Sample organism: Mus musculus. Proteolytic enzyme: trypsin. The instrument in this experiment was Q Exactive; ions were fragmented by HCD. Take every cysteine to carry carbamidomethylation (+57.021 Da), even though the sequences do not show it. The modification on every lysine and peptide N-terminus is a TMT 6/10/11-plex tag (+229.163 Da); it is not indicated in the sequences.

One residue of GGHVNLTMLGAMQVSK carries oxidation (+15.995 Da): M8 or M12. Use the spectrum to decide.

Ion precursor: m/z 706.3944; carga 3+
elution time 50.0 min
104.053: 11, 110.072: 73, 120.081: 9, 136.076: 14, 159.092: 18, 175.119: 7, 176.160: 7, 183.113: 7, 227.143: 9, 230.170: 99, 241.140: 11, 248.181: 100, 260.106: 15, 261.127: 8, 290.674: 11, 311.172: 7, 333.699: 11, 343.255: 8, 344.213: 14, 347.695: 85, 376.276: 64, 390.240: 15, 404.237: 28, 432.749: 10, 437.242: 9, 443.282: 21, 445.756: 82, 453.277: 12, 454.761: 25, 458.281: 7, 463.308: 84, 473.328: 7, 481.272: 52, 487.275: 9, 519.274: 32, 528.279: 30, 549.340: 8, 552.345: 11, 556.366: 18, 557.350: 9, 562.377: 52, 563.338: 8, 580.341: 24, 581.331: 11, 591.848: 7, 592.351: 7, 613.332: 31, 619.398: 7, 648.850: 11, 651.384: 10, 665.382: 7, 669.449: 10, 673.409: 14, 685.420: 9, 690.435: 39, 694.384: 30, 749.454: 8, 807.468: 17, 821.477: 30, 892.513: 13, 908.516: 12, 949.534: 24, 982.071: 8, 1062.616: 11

It is M8, and not M12, that fits b8++ at 528.279, b10++ at 613.332 and y5 at 821.477. GGHVNLTM[Oxidation]LGAMQVSK, modified at M8.

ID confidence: near certain, 99%
Peak assignments:
104.053,imm M
110.072,imm H
230.170,tag ion
241.140,b3++
260.106,int MQ
261.127,int M[Oxidation]L
290.674,b4++
344.213,b2
347.695,b5++
376.276,y1
404.237,b6++
445.756,b7-H2O++
453.277,a3
454.761,b7++
463.308,y2
481.272,b3
519.274,b8-H2O++
528.279,b8++
552.345,a4
562.377,y3
580.341,b4
613.332,b10++
648.850,b11++
673.409,y4-NH3
690.435,y4
694.384,b5
807.468,b6
821.477,y5
892.513,y6
908.516,b7
949.534,y7
1062.616,y8